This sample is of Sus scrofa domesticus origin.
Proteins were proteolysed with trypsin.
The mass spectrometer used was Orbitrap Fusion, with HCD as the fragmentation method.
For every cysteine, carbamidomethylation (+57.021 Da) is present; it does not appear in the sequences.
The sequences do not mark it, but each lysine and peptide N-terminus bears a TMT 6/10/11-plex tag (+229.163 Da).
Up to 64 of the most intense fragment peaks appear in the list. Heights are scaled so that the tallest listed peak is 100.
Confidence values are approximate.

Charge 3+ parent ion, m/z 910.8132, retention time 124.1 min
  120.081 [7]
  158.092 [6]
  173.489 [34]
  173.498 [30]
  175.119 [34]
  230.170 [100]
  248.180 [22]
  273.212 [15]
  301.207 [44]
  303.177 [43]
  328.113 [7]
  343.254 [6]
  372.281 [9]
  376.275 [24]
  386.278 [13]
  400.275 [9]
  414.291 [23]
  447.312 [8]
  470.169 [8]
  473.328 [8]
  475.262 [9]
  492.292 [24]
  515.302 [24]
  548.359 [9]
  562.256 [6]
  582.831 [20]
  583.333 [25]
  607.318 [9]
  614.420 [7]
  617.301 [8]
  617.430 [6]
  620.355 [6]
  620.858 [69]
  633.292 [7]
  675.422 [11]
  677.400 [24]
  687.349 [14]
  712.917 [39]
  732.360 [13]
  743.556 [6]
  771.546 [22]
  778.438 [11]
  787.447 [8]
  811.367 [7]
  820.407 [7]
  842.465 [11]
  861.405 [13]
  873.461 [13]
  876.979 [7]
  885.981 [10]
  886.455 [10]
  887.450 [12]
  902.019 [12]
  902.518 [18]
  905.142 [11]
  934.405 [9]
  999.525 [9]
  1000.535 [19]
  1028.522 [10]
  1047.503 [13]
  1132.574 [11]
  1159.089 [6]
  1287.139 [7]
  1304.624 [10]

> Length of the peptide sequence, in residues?
Residue count: 22.

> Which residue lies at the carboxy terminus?
It is arginine (R).

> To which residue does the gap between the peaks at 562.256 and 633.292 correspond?
Gap: 71.036 | Match: alanine (A) | Residue mass: 71.037

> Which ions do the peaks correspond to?
175.119 = y1, 303.177 = y3, 562.256 = y6, 633.292 = y7, 732.360 = y8, 861.405 = y9, 1047.503 = y11, 301.207 = b1, 414.291 = b2, 771.546 = b3, 386.278 = b3 2+, 620.858 = b7 2+, 677.400 = b8 2+, 712.917 = b9 2+, 778.438 = b10 2+, 842.465 = b11 2+, 885.981 = b12 2+, 158.092 = y1-NH3, 876.979 = b12-H2O 2+, 273.212 = a1, 743.556 = a3, 905.142 = p-NH3 3+, 470.169 = internal-PPCD, 230.170 = cleaved tag

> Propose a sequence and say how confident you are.
ALKPPCDLAMQSVEVAGSDGAR [99%]

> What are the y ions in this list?
y1, y3, y6, y7, y8, y9 and y11.